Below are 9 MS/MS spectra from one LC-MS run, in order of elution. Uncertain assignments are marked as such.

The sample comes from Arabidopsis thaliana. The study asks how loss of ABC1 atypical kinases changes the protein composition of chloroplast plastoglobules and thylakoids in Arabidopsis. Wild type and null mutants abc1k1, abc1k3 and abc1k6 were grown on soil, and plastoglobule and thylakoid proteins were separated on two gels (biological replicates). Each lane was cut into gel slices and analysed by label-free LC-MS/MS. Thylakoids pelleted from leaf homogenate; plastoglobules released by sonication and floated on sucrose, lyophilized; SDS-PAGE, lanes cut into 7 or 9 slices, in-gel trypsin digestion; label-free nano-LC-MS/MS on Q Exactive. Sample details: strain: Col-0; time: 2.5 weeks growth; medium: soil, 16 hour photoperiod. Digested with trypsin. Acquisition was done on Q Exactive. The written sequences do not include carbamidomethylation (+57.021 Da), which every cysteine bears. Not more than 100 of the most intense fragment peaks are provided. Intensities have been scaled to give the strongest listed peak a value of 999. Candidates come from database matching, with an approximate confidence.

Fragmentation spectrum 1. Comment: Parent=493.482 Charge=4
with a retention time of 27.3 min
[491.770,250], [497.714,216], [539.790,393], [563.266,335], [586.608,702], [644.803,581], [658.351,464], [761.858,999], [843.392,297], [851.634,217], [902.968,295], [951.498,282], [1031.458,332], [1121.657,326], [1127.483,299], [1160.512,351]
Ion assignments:
658.351,y5
1031.458,y8
1160.512,y9
644.803,y10^2+
761.858,y12^2+
843.392,y13^2+
Peptide: DVAYSFKEDEEEEKPR (prob. 90%)
Molecular formula: C85H127N21O33 | Measured neutral mass: 1969.899 Da

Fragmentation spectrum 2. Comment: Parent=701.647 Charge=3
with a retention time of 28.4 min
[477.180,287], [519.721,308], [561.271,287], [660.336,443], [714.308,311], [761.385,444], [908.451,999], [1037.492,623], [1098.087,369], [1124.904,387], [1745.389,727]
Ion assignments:
561.271,y4
660.336,y5
761.385,y6
908.451,y7
1037.492,y8
477.180,b7^2+
Peptide: HYKDM[Oxidation]M[Oxidation]DIEFTVQEER (prob. 90%)
Molecular formula: C89H135N23O32S2 | Measured neutral mass: 2101.919 Da

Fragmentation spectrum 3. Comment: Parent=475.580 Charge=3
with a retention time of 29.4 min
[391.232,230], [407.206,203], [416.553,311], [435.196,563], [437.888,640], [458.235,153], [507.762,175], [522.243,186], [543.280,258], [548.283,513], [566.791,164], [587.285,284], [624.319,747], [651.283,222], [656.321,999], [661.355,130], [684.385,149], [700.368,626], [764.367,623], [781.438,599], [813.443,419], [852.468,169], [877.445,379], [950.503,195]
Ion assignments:
522.243,y4
651.283,y5
764.367,y6
877.445,y7
507.762,y8^2+
543.280,y9^2+
656.321,y11^2+
437.888,y11^3+
548.283,b5
661.355,b6
587.285,y5-CH4SO
700.368,y6-CH4SO
Peptide: IPEAHILEM[Oxidation]AER (prob. 99%)
Molecular formula: C61H101N17O20S | Measured neutral mass: 1423.718 Da

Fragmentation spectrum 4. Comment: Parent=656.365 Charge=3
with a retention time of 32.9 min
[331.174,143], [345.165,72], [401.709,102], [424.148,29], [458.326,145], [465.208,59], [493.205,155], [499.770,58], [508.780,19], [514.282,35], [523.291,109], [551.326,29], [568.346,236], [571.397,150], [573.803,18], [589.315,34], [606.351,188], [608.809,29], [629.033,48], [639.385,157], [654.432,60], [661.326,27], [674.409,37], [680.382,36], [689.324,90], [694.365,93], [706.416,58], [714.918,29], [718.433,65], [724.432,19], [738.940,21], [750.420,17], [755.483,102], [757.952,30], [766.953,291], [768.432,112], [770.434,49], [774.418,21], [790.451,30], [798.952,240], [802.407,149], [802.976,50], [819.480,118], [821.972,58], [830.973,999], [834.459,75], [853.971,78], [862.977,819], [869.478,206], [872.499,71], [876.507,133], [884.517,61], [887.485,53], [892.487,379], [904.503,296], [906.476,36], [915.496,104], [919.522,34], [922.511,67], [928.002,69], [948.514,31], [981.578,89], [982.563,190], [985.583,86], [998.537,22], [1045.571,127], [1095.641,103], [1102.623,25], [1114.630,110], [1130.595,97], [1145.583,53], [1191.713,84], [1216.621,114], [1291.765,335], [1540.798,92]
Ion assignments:
571.397,y5
718.433,y6
819.480,y7
948.514,y8
1045.571,y9
523.291,y9^2+
706.416,y12^2+
770.434,y13^2+
798.952,y14^2+
834.459,y15^2+
862.977,y16^2+
919.522,y17^2+
922.511,b9
654.432,y6-CH4SO
755.483,y7-CH4SO
884.517,y8-CH4SO
981.578,y9-CH4SO
514.282,y9-H2O^2+
1191.713,y11-CH4SO
674.409,y12-CH4SO^2+
766.953,y14-CH4SO^2+
853.971,y16-H2O^2+
694.365,b7-H2O
904.503,b9-H2O
1130.595,b11-H2O
Peptide: ELGAGQRPLPETM[Oxidation]IALVR (prob. 99%)
Molecular formula: C85H147N25O26S | Measured neutral mass: 1966.073 Da

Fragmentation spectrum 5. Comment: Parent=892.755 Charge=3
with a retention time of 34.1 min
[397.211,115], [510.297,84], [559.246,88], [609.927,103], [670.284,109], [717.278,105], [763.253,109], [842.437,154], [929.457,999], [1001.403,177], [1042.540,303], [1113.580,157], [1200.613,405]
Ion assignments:
397.211,y3
510.297,y4
842.437,y8
929.457,y9
1042.540,y10
1113.580,y11
1200.613,y12
559.246,b5
1001.403,b9-H2O
Peptide: TEEAQETETLDQTSALSTSGSISYK (prob. 90%)
Molecular formula: C110H178N28O49 | Measured neutral mass: 2675.243 Da

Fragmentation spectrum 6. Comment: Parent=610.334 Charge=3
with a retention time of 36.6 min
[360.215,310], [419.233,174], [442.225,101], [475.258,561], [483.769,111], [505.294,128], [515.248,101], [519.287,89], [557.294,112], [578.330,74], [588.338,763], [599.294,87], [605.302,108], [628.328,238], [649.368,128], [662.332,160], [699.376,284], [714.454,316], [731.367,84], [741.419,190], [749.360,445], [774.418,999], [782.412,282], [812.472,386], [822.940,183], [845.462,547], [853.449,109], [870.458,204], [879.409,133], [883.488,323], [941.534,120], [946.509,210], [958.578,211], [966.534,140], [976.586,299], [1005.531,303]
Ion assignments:
475.258,y4
588.338,y5
774.418,y6
845.462,y7
946.509,y8
822.940,y15^2+
741.419,b7
812.472,b8
883.488,b9
966.534,b10-H2O
483.769,b10-H2O^2+
519.287,b11-H2O^2+
Peptide: AIALKDEAATAWLDVNK (prob. 90%)
Molecular formula: C82H133N21O26 | Measured neutral mass: 1827.980 Da

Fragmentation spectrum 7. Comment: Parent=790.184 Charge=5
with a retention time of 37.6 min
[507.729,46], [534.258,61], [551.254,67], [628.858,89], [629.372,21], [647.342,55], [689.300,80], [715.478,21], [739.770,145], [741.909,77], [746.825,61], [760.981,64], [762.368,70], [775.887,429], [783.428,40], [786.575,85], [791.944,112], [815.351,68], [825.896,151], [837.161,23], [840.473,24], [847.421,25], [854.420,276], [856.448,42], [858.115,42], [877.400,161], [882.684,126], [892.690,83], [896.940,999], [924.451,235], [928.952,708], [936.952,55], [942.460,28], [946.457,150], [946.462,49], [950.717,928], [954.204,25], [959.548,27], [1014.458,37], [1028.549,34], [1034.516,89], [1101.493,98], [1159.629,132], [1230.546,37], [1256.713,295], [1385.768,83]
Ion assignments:
534.258,y4
647.342,y5
762.368,y6
877.400,y7
1014.458,y8
507.729,y8^2+
1101.493,y9
551.254,y9^2+
1230.546,y10
689.300,y11^2+
746.825,y12^2+
815.351,y13^2+
1159.629,b21^2+
786.575,precursor-H2O^5+
Peptide: FSQGLAQDPTTRRIWFGIATAHDFESHDDITEER (prob. 90%)
Molecular formula: C173H256N50O57 | Measured neutral mass: 3945.884 Da

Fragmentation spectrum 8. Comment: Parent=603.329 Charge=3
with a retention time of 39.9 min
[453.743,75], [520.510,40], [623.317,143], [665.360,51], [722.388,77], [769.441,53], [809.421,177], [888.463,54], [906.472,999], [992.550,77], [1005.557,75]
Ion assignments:
623.317,y5
722.388,y6
809.421,y7
906.472,y8
453.743,y8^2+
888.463,y8-H2O
Peptide: AIISGLTM[Oxidation]VPSVGDIYR (prob. 90%)
Molecular formula: C80H134N20O25S | Measured neutral mass: 1806.965 Da

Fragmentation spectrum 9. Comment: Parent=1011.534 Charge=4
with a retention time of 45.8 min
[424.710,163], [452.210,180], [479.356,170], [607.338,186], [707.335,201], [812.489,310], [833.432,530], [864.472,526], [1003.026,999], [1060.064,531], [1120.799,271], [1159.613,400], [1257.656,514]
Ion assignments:
607.338,y4
833.432,y6
864.472,y15^2+
1003.026,y17^2+
1159.613,y20^2+
707.335,b6
Peptide: DVVYTEPLEIQAGNPVTVLYNPANTVLNGKPEVWFR (prob. 60%); something else (prob. 40%)
Measured neutral mass: 4042.107 Da